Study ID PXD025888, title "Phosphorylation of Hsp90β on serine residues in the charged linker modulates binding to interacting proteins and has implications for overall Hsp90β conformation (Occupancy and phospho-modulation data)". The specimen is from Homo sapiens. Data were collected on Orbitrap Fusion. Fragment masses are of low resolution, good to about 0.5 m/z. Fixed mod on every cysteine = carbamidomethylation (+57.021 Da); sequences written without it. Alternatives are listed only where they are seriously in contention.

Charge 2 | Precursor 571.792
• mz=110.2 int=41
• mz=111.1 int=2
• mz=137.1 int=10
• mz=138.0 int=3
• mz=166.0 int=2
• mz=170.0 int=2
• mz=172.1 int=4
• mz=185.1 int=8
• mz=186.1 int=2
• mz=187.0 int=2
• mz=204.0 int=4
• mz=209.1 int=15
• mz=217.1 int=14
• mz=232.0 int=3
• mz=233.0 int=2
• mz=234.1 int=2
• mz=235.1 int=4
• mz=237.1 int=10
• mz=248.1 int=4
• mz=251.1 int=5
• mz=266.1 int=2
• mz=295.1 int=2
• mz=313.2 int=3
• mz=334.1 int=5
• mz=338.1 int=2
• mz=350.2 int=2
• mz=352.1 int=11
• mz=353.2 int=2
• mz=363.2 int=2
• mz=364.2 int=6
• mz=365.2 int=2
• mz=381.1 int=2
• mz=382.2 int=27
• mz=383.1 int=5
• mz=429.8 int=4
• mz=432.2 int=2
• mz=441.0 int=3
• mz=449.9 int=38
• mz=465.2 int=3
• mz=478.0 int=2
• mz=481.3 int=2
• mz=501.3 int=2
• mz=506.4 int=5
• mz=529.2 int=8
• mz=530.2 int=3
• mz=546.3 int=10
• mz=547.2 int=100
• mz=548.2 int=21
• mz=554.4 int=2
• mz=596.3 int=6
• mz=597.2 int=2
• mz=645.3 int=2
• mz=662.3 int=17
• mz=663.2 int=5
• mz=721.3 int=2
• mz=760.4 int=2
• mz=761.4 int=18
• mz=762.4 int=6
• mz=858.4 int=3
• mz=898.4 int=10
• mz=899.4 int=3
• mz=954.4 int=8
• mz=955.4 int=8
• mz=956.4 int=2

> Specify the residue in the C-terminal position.
Arginine, symbol R.

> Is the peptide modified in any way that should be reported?
Yes, the peptide bears a heavy SILAC label on R9.

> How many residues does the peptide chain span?
It has 9 residues.

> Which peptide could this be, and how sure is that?
MLHVDPHQR[Label:13C(6)15N(4)]
Conf.: 99%

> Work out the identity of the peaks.
110.2 immonium H
185.1 y1
217.1 a2
313.2 y2
364.2 b3-H2O
365.2 b3-H2O isotope
381.1 y6++
382.2 b3
383.1 b3 isotope
432.2 y3-H2O
449.9 y7++
481.3 b4
506.4 y8++
529.2 y4-H2O
547.2 y4
548.2 y4 isotope
596.3 b5
597.2 b5 isotope
662.3 y5
663.2 y5 isotope
761.4 y6
762.4 y6 isotope
898.4 y7
899.4 y7 isotope

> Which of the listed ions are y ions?
y1, y2, y4, y5, y6, y7 and y8.